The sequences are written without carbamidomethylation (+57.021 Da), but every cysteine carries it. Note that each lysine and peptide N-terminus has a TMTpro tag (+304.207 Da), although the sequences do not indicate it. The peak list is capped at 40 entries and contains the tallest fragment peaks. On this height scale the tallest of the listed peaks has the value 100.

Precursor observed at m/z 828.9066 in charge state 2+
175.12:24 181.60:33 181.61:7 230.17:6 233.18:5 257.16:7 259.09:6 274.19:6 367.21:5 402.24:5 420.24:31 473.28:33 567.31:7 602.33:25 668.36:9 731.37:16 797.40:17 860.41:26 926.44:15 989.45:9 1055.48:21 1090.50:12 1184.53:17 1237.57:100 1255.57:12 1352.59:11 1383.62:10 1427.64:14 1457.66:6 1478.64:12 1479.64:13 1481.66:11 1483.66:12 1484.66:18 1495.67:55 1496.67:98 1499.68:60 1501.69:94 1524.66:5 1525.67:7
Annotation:
| m/z | ion |
|---|---|
| 175.12 | y1 |
| 257.16 | y2-NH3 |
| 259.09 | int(EE) |
| 274.19 | y2 |
| 402.24 | y3 |
| 420.24 | b1 |
| 473.28 | y4 |
| 567.31 | b2 |
| 602.33 | y5 |
| 668.36 | b3 |
| 731.37 | y6 |
| 797.40 | b4 |
| 860.41 | y7 |
| 926.44 | b5 |
| 989.45 | y8 |
| 1055.48 | b6 |
| 1090.50 | y9 |
| 1184.53 | b7 |
| 1237.57 | y10 |
| 1255.57 | b8 |
| 1383.62 | b9 |
Best hit: DFTEEEEAQVR
Conf.: near certain
Mods: only the fixed ones | Elemental formula: C64[13C]7H110N16[15N]2O27 | Theoretical neutral mass: 1655.7963 Da | Cleavages seen: 10 of 10 | Source protein: S-phase kinase-associated protein 1 (Skp1, Q9WTX5) | Observed mass: 1655.799 Da | Residues whose order the peaks leave open: none

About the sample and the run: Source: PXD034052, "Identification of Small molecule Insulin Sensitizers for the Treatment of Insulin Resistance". The sample was obtained from Mus musculus. The sample: multiplex: pooled TMTpro-16plex channels of mixed experimental conditions. Digest: trypsin. The instrument in this experiment was Orbitrap Eclipse; ions were fragmented by HCD.